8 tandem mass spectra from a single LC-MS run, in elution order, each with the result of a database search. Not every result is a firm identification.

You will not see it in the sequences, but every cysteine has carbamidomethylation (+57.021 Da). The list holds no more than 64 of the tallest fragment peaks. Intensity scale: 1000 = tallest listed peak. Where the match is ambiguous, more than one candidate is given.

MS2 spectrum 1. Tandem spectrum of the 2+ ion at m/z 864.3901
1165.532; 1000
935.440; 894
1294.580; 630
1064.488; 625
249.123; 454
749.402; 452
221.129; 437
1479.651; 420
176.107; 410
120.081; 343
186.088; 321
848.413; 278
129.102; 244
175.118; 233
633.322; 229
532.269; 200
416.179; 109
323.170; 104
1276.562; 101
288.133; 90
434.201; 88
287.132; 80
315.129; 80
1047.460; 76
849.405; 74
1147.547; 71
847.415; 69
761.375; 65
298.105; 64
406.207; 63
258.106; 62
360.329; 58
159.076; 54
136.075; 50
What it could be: {"FTGQETESSQTRDEL": "75%", "anything else": "25%"}
Annotated peaks:
120.081: imm F
159.076: internal-TG
186.088: internal-GQ
221.129: a2+
249.123: b2+
258.106: internal-QE
287.132: internal-TGQ
288.133: b3-H2O+
315.129: internal-GQE
406.207: a4+
416.179: internal-TGQE
434.201: b4+
532.269: y4+
633.322: y5+
761.375: y6+
848.413: y7+
935.440: y8+
1047.460: y9-NH3+
1064.488: y9+
1165.532: y10+
1276.562: y11-H2O+
1294.580: y11+
1479.651: y13+

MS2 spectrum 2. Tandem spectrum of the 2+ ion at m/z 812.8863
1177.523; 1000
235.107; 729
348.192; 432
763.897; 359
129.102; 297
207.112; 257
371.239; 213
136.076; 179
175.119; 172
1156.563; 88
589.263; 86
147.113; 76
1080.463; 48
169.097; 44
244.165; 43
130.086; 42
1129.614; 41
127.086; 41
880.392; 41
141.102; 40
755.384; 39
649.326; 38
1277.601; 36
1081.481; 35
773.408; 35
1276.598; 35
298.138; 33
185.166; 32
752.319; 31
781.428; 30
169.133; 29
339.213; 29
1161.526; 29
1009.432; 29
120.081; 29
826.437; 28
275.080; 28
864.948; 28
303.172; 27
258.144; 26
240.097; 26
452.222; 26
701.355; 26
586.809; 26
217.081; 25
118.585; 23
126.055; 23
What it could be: {"AYLVPAEQNGEYNR via the M+1 peak": "90%"}
Annotated peaks:
136.076: imm Y
141.102: internal-PA-CO
169.097: internal-PA
175.119: y1+
207.112: a2+
235.107: b2+
298.138: internal-PAE
348.192: b3+
452.222: y3+
589.263: y10++
752.319: y6+
880.392: y7+
1009.432: y8+
1080.463: y9+
1177.523: y10+
1276.598: y11+
1277.601: y11+ iso1

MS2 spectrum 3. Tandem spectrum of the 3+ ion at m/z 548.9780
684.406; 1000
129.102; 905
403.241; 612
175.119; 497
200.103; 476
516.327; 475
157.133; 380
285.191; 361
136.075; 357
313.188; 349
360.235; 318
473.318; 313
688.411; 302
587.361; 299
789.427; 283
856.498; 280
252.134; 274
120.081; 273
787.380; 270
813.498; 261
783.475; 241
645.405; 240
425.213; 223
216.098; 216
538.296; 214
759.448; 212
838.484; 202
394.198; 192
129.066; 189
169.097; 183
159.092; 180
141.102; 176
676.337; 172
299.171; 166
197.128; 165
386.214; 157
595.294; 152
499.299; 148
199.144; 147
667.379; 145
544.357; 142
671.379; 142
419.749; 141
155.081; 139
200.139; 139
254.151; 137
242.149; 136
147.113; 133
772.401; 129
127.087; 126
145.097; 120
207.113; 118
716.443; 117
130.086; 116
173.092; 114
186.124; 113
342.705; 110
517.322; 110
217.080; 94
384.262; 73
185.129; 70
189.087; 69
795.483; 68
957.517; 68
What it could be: {"AKFNTNLPATAIGK(+43.01)R": "90%"}
Annotated peaks:
120.081: imm F
175.119: y1+
200.139: b2+
242.149: internal-AIG
386.214: y3-NH3+
403.241: y3+
419.749: y8-H2O++
499.299: y4-NH3+
516.327: y4+
587.361: y5+
671.379: y6-NH3+
676.337: b6+
688.411: y6+
759.448: y7+
772.401: b7-NH3+
789.427: b7+
838.484: y8-H2O+
856.498: y8+
957.517: b9+

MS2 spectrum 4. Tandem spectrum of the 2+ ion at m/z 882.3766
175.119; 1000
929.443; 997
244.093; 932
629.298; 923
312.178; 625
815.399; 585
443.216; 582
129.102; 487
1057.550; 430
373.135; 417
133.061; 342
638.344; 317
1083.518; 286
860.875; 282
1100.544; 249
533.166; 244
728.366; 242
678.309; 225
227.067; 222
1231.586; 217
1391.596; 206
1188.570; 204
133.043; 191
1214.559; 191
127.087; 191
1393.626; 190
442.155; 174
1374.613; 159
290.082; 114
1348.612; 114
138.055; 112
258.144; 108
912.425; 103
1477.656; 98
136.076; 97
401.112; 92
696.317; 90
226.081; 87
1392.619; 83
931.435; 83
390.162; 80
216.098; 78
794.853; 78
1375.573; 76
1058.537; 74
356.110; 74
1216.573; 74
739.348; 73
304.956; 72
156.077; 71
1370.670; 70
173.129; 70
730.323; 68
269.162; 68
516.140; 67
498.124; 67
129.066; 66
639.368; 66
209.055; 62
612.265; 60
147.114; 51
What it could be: {"DQECMK(+43.01)NSVWMHR": "90%"}
Annotated peaks:
133.043: imm C(cam)
175.119: y1+
216.098: a2+
226.081: b2-H2O+
227.067: b2-NH3+
244.093: b2+
290.082: internal-EC
312.178: y2+
356.110: b3-NH3+
373.135: b3+
443.216: y3+
516.140: b4-NH3+
533.166: b4+
612.265: y4-NH3+
629.298: y4+
696.317: y10++
728.366: y5+
815.399: y6+
929.443: y7+
1083.518: y8-NH3+
1100.544: y8+
1214.559: y9-NH3+
1231.586: y9+

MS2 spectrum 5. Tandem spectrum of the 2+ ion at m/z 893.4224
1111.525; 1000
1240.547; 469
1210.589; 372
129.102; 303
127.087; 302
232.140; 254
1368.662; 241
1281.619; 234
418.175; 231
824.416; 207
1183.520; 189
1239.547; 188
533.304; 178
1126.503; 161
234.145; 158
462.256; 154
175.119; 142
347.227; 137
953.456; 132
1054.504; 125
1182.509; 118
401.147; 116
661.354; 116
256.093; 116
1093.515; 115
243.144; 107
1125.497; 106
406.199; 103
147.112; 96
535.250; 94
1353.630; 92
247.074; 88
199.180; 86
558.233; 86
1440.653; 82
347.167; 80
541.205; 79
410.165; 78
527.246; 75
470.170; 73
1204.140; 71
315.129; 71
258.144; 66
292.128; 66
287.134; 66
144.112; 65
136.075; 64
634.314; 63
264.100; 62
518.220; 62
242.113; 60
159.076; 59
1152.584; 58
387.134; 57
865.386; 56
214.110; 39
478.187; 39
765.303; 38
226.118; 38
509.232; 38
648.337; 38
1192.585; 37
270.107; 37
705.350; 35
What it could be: {"MDK(+43.01)SAVGTEYQADLSK": "90%"}
Annotated peaks:
129.102: y1-H2O+
136.075: imm Y
147.112: y1+
159.076: internal-SA
234.145: y2+
247.074: b2+
258.144: internal-SAV
287.134: internal-DK(+43.01)
292.128: internal-YQ
315.129: internal-QAD
347.227: y3+
401.147: b3-NH3+
418.175: b3+
462.256: y4+
558.233: b5-H2O+
661.354: y6+
824.416: y7+
953.456: y8+
1054.504: y9+
1093.515: y10-H2O+
1111.525: y10+
1125.497: b10+
1192.585: y11-H2O+
1210.589: y11+
1281.619: y12+
1368.662: y13+

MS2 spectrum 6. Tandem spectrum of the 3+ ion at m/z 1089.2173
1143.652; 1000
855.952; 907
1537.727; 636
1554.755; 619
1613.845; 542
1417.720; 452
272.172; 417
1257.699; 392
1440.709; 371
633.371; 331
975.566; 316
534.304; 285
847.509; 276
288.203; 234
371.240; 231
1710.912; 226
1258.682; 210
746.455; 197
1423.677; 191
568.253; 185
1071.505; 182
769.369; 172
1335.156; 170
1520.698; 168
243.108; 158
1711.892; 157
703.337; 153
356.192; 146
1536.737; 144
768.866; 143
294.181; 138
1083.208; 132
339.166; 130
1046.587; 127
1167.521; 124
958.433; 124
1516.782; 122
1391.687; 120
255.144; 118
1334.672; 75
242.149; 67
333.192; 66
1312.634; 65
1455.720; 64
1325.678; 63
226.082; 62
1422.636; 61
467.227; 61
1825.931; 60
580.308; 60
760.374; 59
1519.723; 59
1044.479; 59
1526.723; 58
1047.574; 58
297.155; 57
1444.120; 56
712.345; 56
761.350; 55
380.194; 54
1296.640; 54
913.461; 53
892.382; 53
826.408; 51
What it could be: {"QNLQITIRDENDNPPVCNPAQTIVYVPR via the M+1 peak": "75%", "QNLQITIRDENDN(+0.98)PPVCNPAQTIVYVPR": "5%", "anything else": "20%"}
A deamidated peptide is hard to tell from a heavier isotope of the unmodified one.
Annotated peaks (first sequence):
226.082: b2-NH3+
242.149: internal-LQ
243.108: b2+
255.144: y2-NH3+
272.172: y2+
294.181: internal-PPV
297.155: internal-PAQ
339.166: b3-NH3+
356.192: b3+
371.240: y3+
467.227: b4-NH3+
534.304: y4+
568.253: internal-PPVCN
580.308: b5-NH3+
633.371: y5+
712.345: b12-NH3++
746.455: y6+
768.866: b13-H2O++
769.369: b13-NH3++
826.408: b14++
847.509: y7+
855.952: y15++
975.566: y8+
1046.587: y9+
1083.208: prec-NH3+++
1143.652: y10+
1257.699: y11+
1325.678: b11+
1334.672: y23++
1417.720: y12+
1423.677: b12-NH3+
1440.709: b12+
1516.782: y13+
1536.737: b13-H2O+
1537.727: b13-NH3+
1554.755: b13+
1613.845: y14+
1710.912: y15+

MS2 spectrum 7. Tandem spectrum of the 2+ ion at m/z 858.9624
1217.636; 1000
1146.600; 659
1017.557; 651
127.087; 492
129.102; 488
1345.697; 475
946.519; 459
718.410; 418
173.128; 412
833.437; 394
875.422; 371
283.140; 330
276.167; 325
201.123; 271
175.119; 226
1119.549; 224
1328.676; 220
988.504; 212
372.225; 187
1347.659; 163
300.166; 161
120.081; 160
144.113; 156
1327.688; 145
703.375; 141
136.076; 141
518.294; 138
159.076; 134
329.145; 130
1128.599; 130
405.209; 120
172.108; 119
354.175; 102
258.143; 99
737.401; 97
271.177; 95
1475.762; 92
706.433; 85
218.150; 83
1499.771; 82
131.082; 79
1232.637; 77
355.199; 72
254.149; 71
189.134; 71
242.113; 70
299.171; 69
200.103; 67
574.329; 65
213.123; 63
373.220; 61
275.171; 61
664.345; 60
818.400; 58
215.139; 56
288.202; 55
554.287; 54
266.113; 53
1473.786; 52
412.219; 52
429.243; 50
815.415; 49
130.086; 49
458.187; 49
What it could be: {"TVK(+43.01)QAEALDSLLETR": "90%"}
Annotated peaks:
172.108: internal-QA-CO
173.128: a2+
175.119: y1+
200.103: internal-QA
201.123: b2+
271.177: internal-VK(+43.01)
276.167: y2+
300.166: internal-K(+43.01)Q
329.145: internal-QAE
355.199: b3-NH3+
372.225: b3+
405.209: y3+
518.294: y4+
664.345: y12-H2O++
718.410: y6+
833.437: y7+
946.519: y8+
1017.557: y9+
1128.599: y10-H2O+
1146.600: y10+
1217.636: y11+
1327.688: y12-H2O+
1328.676: y12-NH3+
1345.697: y12+
1499.771: y13-NH3+

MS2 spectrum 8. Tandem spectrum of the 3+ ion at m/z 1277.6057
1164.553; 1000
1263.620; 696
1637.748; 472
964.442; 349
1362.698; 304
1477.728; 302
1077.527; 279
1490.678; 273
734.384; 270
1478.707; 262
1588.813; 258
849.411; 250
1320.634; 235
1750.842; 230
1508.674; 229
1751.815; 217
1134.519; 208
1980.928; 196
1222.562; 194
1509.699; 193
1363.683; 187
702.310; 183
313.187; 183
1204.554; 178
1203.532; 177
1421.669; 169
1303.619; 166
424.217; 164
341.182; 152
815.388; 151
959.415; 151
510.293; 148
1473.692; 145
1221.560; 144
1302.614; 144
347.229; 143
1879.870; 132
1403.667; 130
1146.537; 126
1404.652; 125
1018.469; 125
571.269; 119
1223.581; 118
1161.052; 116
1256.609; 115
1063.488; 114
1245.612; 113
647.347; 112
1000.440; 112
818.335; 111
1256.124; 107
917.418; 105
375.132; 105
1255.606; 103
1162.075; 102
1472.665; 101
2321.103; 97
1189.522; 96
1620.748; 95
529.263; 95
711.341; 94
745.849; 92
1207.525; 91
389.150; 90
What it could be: {"IPGTSPFDM(+15.99)TASVTSPSGVTELCDVVSLDDSHYSIK via the M+2 peak": "95%"}
Annotated peaks:
341.182: internal-PSGV
347.229: y3+
375.132: internal-CDV
389.150: internal-LCD
510.293: y4+
571.269: internal-PSGVTE
647.347: y5+
734.384: y6+
815.388: b8+
849.411: y7+
964.442: y8+
1063.488: b10+
1077.527: y9+
1134.519: b11+
1146.537: y10-H2O+
1161.052: y21++
1164.553: y10+
1203.532: b12-H2O+
1204.554: y22++
1221.560: b12+
1222.562: b12+ iso1
1245.612: y11-H2O+
1255.606: prec-CH4SO+++
1256.609: b13-CH4SO+
1263.620: y11+
1302.614: b13-H2O+
1303.619: b13-H2O+ iso1
1320.634: b13+
1362.698: y12+
1403.667: b14-H2O+
1421.669: b14+
1477.728: y13+
1490.678: b15-H2O+
1508.674: b15+
1620.748: y14-NH3+
1637.748: y14+
1750.842: y15+
1879.870: y16+
1980.928: y17+
2321.103: y21+

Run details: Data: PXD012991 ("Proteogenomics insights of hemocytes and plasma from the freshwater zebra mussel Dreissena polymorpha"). Sample origin: Dreissena polymorpha. The sample was digested using trypsin. Measured on Q Exactive.